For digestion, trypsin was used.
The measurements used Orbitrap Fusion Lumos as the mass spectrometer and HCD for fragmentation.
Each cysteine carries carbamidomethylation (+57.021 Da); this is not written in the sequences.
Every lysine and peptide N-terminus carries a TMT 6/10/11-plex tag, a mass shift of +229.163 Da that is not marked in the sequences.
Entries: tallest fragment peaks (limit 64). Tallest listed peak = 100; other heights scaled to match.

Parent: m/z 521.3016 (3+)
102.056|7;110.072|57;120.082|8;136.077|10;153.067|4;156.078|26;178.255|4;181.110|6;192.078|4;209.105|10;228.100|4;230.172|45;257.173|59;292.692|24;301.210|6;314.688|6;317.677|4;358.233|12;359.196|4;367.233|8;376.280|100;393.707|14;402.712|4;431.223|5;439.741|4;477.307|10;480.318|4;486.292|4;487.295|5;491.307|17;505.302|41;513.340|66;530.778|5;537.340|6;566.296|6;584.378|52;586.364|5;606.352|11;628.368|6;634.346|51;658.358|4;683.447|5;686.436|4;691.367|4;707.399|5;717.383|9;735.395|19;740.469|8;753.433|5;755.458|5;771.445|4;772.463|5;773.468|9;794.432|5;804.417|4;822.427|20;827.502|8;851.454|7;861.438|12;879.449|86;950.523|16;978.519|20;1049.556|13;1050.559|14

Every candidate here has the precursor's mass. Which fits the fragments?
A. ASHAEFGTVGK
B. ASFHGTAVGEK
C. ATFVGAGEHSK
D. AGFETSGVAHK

D fits best.

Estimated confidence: very strong
Assigned peaks:
mz,ion
376.280,y1
879.449,b7
513.340,y2
257.173,y2^2
110.072,Imm-H
584.378,y3
634.346,b4
230.172,cleaved tag
505.302,b3
292.692,y3^2
978.519,b8
822.427,b6
735.395,b5
950.523,a8
1050.559,b9 13C
1049.556,b9
358.233,b2
861.438,b7-H2O
606.352,a4
209.105,AH internal
477.307,a3
717.383,b5-H2O
120.082,Imm-F
827.502,y6
740.469,y5
851.454,a7
102.056,Imm-E
301.210,b1
181.110,AH-CO internal
707.399,a5
683.447,y4
794.432,a6
487.295,b3-H2O
804.417,b6-H2O